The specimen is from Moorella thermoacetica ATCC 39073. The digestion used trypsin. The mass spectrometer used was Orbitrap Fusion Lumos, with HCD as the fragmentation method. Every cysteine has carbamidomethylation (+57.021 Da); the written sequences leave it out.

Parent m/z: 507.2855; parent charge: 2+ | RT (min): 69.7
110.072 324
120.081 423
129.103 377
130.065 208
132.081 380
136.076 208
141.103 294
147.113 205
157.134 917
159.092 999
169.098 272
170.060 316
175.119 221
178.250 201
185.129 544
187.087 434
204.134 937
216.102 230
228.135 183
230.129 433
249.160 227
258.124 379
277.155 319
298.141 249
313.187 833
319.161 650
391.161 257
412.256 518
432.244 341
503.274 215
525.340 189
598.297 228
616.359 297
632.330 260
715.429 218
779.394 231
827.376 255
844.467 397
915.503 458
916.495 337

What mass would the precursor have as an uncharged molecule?
Taking the proton mass 1.00728 off the m/z and then multiplying by 2 gives 1012.556 Da.

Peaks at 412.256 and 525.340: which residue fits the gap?
Here the gap is 113.084, a match for leucine or isoleucine (L/I) with its residue mass of 113.084.

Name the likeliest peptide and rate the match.
LAQVLENNL (fairly high)

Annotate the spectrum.
a(2) at 157.134; b(2) at 185.129; y(2)-H2O at 228.135; b(3) at 313.187; b(4) at 412.256; b(5) at 525.340

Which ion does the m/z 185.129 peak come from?
At m/z 185.129: b(2), corresponding to the first 2 residues (LA), charge 1+.

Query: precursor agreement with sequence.
The deviation from the calculated m/z of 507.2849 is +1.1 ppm.

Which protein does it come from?
Thioredoxin (Moth_1673, Q2RHW4), residues 101 to 109.

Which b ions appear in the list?
b2, b3, b4 and b5.